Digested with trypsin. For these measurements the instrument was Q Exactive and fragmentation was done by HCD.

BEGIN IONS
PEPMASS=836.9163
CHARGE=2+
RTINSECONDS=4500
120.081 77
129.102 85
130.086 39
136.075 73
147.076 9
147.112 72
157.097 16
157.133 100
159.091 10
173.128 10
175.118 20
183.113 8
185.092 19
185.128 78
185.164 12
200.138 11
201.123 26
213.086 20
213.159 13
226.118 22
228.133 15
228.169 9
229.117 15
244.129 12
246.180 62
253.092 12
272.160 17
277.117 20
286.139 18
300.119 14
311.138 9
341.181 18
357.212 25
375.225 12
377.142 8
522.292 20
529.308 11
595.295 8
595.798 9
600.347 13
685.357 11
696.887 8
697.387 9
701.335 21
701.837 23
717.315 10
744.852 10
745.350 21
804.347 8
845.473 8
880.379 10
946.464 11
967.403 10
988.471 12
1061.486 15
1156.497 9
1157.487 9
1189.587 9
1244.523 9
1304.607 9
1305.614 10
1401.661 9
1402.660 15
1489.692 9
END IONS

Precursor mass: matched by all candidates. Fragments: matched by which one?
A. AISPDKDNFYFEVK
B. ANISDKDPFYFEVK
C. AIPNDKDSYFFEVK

A.

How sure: 99%
Peak assignments:
120.081: F immonium
129.102: y1-H2O
130.086: y1-NH3
136.075: Y immonium
147.112: y1
157.097: int. SP-CO
157.133: a2
173.128: int. IS-CO
183.113: int. IS-H2O
185.092: int. SP
185.128: b2
201.123: int. IS
213.086: int. PD
228.169: y2-H2O
229.117: int. EV
244.129: int. DK
246.180: y2
272.160: b3
277.117: int. FE
300.119: int. SPD
311.138: int. FY
341.181: int. PDK
357.212: y3-H2O
375.225: y3
377.142: int. DNF
522.292: y4
595.295: y9++
595.798: y9++ 13C
685.357: y5
701.335: y11++
701.837: y11++ 13C
717.315: int. PDKDNF
744.852: y12++
946.464: y7
988.471: b9
1061.486: y8
1189.587: y9
1304.607: y10
1305.614: y10 13C
1401.661: y11
1402.660: y11 13C